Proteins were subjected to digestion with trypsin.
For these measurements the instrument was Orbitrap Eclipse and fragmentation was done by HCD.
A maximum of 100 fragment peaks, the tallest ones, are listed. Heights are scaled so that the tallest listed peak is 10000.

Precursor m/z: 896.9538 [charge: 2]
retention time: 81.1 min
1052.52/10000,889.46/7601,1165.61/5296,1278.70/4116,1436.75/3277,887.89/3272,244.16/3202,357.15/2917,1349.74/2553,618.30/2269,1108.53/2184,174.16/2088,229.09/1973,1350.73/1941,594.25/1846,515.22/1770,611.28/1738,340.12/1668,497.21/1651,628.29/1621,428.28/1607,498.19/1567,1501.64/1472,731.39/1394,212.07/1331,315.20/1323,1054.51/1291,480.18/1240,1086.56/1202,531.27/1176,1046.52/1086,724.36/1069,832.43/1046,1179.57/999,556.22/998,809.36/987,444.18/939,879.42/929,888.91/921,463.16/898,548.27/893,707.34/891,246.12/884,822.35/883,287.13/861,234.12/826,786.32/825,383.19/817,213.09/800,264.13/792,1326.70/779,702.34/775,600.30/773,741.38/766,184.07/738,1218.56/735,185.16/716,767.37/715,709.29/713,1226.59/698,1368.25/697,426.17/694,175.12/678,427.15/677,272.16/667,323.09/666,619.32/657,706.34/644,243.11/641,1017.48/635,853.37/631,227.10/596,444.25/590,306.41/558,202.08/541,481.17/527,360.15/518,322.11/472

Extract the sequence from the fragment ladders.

The precursor ion (m/z 896.9538, charge 2+) has a neutral mass of 1791.893 Da.

Beginning at water plus a proton (19.018), read the y ions from the C-terminus:
y2 244.16: +225.14 = a gap that fits K + P (order open)
y3 315.20: +71.04 = A
y4 444.25: +129.05 = E
y5 531.27: +87.02 = S
y6 618.30: +87.03 = S
y7 731.39: +113.09 = L/I
y8 832.43: +101.04 = T
y9 889.46: +57.03 = G
y10 1052.52: +163.06 = Y
y11 1165.61: +113.09 = L/I
y12 1278.70: +113.09 = L/I
y13 1349.74: +71.04 = A
y14 1436.75: +87.01 = S
The whole peptide (MH+) lies 356.15 above the last y ion, matching a gap, left open

b series, N-terminal residue first, counted from a proton (1.007):
b2 229.09: +228.08 = a gap that fits M + P, or N + N (order open)
b3 357.15: +128.06 = Q
b4 444.18: +87.03 = S
b5 515.22: +71.04 = A
b6 628.29: +113.07 = L/I
b7 741.38: +113.09 = L/I

That gives (228.08 Da)QSALLYGTLSSEA(225.14 Da); these steps do not settle the rest. Leu and Ile weigh the same, so both are written L.

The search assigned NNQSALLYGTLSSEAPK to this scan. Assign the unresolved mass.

228.08 Da is NN, whose residues add up to 228.086.
225.14 Da is PK, whose residues add up to 225.148.
Calculated mass 1791.900 Da; observed 1791.893 Da.

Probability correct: 99%
Fragment ions: {"y10": 1052.52, "y9": 889.46, "y11": 1165.61, "y12": 1278.70, "y14": 1436.75, "y2": 244.16, "b3": 357.15, "y13": 1349.74, "y6": 618.30, "b2": 229.09, "b5": 515.22, "b6-NH3": 611.28, "b3-NH3": 340.12, "b5-H2O": 497.21, "b6": 628.29, "b5-NH3": 498.19, "y7": 731.39, "b2-NH3": 212.07, "y3": 315.20, "y5": 531.27, "b7-NH3": 724.36, "y8": 832.43, "b4": 444.18, "internal QSA": 287.13, "y6-H2O": 600.30, "b7": 741.38, "b4-H2O": 426.17, "b4-NH3": 427.15, "internal SAL": 272.16, "internal NQ": 243.11, "y4": 444.25}